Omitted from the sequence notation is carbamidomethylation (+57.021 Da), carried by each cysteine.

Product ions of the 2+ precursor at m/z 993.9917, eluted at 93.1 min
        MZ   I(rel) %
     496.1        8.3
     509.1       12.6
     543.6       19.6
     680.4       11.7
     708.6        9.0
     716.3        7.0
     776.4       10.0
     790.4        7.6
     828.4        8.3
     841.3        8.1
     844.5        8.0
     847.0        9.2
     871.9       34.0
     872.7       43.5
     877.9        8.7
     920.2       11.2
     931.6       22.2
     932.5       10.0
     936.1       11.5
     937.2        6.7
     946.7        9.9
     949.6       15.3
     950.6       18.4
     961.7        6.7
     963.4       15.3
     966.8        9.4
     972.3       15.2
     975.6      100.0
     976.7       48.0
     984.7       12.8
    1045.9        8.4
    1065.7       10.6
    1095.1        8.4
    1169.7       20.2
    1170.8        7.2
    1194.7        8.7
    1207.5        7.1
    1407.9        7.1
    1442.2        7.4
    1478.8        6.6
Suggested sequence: SSMSVTSLEDELQASIQR(+6) (prob. 0.90)
Monoisotopic mass: 1985.9671 Da
Mass error: +0.9 ppm
Bonds covered: 6 of 17
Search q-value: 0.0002
Protein match: Sideroflexin-1 (Sfxn1, Q99JR1)
Residues: 291-308
Protein's organism: Mus musculus
Residues whose order the peaks leave open: S1-S7, E11-L12, A14-R18
Explained peaks: 950.6 (y8); 680.4 (b7); 1065.7 (y9); 708.6 (y6); 1194.7 (y10); 1407.9 (b13)

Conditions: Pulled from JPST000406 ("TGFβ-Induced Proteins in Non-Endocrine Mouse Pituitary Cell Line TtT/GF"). Source organism: Mus musculus. The sample: strain: TtT/GF; material: cultured cells; silac mix: vehicle (light) and TGFβ (heavy); fraction: fraction 3. Proteins were proteolysed with trypsin. Data were collected on LTQ Orbitrap. Expect fragment mass errors of up to 0.5 m/z.